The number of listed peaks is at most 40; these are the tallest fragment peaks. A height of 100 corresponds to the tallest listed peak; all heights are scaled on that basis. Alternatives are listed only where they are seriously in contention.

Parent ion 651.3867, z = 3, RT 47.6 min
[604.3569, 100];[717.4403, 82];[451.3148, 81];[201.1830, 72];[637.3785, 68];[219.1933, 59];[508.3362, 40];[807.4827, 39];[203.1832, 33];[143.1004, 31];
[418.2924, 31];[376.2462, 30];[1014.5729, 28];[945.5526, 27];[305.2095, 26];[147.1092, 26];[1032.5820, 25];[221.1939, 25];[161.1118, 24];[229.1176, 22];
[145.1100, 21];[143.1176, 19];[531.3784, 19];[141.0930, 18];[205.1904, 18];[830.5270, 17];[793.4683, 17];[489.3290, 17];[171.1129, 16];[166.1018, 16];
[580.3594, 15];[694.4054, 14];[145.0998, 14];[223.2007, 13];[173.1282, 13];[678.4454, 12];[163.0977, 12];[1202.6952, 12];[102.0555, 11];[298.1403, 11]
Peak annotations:
451.3148 → y1
580.3594 → y2
637.3785 → y3
807.4827 → y5
376.2462 → b1
489.3290 → b2
604.3569 → b3
717.4403 → b4
830.5270 → b5
945.5526 → b6
1032.5820 → b7
1202.6952 → b9
1014.5729 → b7-H2O
143.1176 → int. IG-CO
171.1129 → int. IG
229.1176 → int. LD
102.0555 → imm E
305.2095 → cleaved tag
Suggested sequence: [+304.2054]-ALDILDSIGLGEK[+304.2054]
Chance of being right: 99%
Next best: none
Elemental formula: C73[13C]14H150N20[15N]2O27
Explained intensity: 54%
Bonds covered: 12 of 12
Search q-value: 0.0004
Protein match: Amino acid transport ATP-binding protein (natA, B0JFQ8)
Taxon: Microcystis aeruginosa
Measured neutral mass: 1951.138 Da
Order taken from the database: none

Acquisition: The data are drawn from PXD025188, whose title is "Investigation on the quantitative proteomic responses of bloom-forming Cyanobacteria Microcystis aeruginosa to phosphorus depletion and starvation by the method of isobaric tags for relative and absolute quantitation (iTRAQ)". The sample material stems from Microcystis aeruginosa. The sample: strain: FACHB-905; material: cells; medium: BG-11 with varied phosphorus; time: 7 days; mixed conditions: phosphorus 5.4 mg/L (2 replicates), 0.054 mg/L (3 replicates), 0 mg/L (3 replicates); fraction: SCX fraction 5. Peptides were generated by digestion with trypsin. Measured on Q Exactive HF (HCD).